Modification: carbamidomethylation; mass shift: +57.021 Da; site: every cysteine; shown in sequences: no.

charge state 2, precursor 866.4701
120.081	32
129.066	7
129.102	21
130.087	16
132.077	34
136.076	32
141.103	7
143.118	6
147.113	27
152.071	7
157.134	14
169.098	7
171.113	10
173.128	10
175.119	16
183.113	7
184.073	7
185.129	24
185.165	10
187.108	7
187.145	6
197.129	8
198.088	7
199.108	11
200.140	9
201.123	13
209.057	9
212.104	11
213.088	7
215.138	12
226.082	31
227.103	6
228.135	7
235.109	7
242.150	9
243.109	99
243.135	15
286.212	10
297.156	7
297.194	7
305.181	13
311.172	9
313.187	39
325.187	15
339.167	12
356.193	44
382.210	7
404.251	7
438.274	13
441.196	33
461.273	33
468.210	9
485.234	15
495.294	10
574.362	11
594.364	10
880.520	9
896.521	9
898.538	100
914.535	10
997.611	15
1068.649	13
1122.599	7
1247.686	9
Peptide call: none found
Precursor neutral mass: 1730.926 Da

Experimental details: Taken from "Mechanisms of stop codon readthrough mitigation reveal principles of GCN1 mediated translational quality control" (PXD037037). Organisms in this study: Caenorhabditis elegans and Homo sapiens. The enzyme used for digestion was trypsin. Instrument = Q Exactive HF; fragmentation = HCD.